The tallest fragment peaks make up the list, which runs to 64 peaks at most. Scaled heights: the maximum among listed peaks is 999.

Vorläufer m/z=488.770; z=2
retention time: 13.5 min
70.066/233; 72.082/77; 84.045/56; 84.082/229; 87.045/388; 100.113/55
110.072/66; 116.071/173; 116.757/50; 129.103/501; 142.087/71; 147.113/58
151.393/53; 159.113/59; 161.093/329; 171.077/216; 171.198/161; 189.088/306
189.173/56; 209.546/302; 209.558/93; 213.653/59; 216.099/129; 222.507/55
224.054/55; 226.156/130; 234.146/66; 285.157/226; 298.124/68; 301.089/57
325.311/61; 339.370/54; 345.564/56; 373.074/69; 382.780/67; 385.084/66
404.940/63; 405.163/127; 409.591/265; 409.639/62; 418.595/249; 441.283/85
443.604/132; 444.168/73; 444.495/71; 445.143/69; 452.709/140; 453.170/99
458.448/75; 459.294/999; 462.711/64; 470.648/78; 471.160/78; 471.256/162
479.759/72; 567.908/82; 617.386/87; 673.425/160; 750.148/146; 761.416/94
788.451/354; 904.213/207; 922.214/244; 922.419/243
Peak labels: 70.07 Imm-P, 84.08 Imm-K-NH3, 129.10 y1-H2O, 147.11 y1, 161.09 a2, 171.08 b2-H2O, 189.09 b2, 234.15 y2, 405.16 b4, 441.28 y4-H2O, 459.29 y4, 673.43 y6, 788.45 y7
Peptide call: STDTIPKSK - confident, 99%
PTMs: none; Formula: C41H73N11O16; Theoretical neutral mass: 975.5237 Da; Intensity explained: 39%; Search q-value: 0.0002; From protein: Protein 4.1 (EPB41, P11171); Species: Homo sapiens

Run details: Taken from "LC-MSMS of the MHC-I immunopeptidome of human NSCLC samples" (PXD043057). The biological material was derived from Homo sapiens. Conditions of this sample: material: lung tumor tissue; clinical group: non-small cell lung carcinoma; extract: MHC class I immunoprecipitation (W6/32), eluted peptides. A protease was not used on the sample before the peptides were measured. The data come from orbitrap.